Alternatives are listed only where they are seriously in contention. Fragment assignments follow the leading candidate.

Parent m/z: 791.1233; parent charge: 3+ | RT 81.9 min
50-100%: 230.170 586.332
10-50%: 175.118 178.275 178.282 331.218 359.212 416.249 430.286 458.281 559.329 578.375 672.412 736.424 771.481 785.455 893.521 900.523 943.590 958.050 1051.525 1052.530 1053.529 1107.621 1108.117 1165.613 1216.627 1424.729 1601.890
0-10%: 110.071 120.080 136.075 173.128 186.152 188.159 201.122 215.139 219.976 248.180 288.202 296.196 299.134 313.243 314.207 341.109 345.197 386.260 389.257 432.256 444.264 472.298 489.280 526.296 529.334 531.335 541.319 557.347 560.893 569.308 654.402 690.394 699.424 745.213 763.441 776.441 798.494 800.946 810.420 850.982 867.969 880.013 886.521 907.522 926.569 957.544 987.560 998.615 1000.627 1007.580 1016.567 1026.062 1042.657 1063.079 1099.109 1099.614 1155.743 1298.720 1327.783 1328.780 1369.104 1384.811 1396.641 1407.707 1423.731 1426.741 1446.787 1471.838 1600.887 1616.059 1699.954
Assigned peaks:
- 175.118: y1+
- 288.202: y2+
- 432.256: y4+
- 489.280: y5+
- 586.332: y6+
- 943.590: y7+
- 472.298: y7++
- 1042.657: y8+
- 1155.743: y9+
- 578.375: y9++
- 1327.783: y11+
- 1384.811: y12+
- 1471.838: y13+
- 736.424: y13++
- 1600.887: y14+
- 800.946: y14++
- 1699.954: y15+
- 957.544: y17++
- 359.212: b1+
- 458.281: b2+
- 559.329: b3+
- 672.412: b4+
- 771.481: b5+
- 900.523: b6+
- 987.560: b7+
- 1216.627: b10+
- 893.521: b13++
- 569.308: y6-NH3+
- 926.569: y7-NH3+
- 541.319: b3-H2O+
- 654.402: b4-H2O+
- 331.218: a1+
- 430.286: a2+
- 531.335: a3+
- 785.455: p-NH3+++
- 173.128: int(VT-CO)
- 201.122: int(VT)
- 215.139: int(TL)
- 296.196: int(VTL-H2O)
- 299.134: int(PGGS)
- 314.207: int(VTL)
- 230.170: tag ion
- 958.050: y17++ isotope
- 1328.780: y11+ isotope
- 1601.890: y14+ isotope
Leading candidate: [TMT6plex]-EVTLVESGGDLVK[TMT6plex]PGGSLR (likely)

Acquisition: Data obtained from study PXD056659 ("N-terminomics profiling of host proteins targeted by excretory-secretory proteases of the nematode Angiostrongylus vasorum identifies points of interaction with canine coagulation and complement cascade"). The study covers Canis lupus familiaris and Angiostrongylus vasorum. ProteoMiner enrichment, reduction/alkylation, TMT10plex N-terminal labelling, pooling, trypsin digestion, HPG-ALD polymer negative selection (TAILS), C18 cleanup; nanoLC C18 Orbitrap Fusion Lumos DDA, HCD, positive mode. The sample: material: plasma (citrate); health: healthy; tmt channels: Angiostrongylus vasorum ESP-treated and PBS control, 5 dogs each; extract: post-polymer N-terminal peptides (TAILS). Protease: trypsin. Acquisition details: instrument Orbitrap Fusion Lumos, fragmentation HCD.